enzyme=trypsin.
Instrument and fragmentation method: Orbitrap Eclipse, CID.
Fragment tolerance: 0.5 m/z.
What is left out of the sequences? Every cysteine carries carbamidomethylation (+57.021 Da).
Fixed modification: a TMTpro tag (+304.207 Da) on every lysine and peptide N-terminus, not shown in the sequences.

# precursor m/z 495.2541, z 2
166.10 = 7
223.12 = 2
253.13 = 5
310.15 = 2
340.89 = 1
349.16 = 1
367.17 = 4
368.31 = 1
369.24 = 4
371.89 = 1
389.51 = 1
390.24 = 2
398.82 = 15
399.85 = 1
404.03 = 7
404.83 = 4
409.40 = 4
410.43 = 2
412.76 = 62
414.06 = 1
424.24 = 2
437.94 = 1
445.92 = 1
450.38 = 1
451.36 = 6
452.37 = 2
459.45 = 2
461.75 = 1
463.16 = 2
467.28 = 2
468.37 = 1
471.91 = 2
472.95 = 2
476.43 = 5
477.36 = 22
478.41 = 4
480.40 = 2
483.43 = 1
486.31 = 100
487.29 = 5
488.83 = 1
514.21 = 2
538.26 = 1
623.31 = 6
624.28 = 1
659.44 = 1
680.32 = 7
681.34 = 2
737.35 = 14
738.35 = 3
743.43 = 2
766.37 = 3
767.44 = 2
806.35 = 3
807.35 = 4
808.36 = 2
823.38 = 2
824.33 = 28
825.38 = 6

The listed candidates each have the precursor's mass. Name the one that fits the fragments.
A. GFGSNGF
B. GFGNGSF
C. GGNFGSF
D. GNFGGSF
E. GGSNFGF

Which one? D, GNFGGSF. Tally of matched b and y ions: 5 for A, 7 for B, 6 for C, 10 for D and 4 for E.

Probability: 0.99
Assignments:
- y1, 166.10
- y2, 253.13
- y3, 310.15
- y4, 367.17
- precursor-H2O++, 486.31
- y5, 514.21
- b3, 623.31
- b3 iso1, 624.28
- b4, 680.32
- b4 iso1, 681.34
- b5, 737.35
- b5 iso1, 738.35
- b6-H2O, 806.35
- b6-NH3, 807.35
- b6-NH3 iso1, 808.36
- b6, 824.33
- b6 iso1, 825.38